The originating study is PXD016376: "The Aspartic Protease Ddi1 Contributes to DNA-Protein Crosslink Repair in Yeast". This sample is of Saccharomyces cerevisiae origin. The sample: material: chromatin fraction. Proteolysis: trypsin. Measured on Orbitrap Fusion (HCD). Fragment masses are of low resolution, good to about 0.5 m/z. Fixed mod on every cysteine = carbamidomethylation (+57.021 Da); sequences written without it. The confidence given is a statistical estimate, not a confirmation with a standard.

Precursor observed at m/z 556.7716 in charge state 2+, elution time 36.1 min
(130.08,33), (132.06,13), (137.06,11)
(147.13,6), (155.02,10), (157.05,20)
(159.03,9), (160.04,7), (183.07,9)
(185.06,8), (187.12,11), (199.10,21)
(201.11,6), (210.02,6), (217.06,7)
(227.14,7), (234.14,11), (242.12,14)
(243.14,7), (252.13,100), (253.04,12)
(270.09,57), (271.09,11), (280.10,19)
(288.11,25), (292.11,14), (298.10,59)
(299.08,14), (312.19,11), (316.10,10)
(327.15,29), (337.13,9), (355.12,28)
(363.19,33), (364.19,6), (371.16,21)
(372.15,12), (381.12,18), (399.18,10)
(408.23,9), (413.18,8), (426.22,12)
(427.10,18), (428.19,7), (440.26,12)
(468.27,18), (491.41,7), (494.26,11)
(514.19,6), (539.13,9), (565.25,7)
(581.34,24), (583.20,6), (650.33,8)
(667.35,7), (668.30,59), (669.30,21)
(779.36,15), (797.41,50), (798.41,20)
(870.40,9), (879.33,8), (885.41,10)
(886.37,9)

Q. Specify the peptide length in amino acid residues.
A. 9 residues in total.

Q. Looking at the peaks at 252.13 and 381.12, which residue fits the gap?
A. The observed gap, 128.99, agrees with the residue mass of glutamate (E), 129.04.

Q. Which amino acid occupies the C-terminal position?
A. K, lysine.

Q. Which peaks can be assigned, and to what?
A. 155.02: y1 +K[Label:13C(6)15N(2)], 252.13: y2 +P, 381.12: y3 +E, 494.26: y4 +I, 581.34: y5 +S, 668.30: y6 +S, 797.41: y7 +E, 399.18: y7 2+, 316.10: b2 +EW, 137.06: y1-H2O, 234.14: y2-H2O, 363.19: y3-H2O, 650.33: y6-H2O, 779.36: y7-H2O, 298.10: b2-H2O, 427.10: b3-H2O, 514.19: b4-H2O, 288.11: a2, 159.03: imm W, 428.19: b3-H2O 13C, 669.30: y6 13C, 798.41: y7 13C

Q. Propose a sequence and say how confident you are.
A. EWESSIEPK[Label:13C(6)15N(2)]
ID confidence: 0.99

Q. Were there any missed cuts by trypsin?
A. It has none.

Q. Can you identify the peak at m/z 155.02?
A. For m/z 155.02, the assignment is y1: the last residue (K), charge 1+.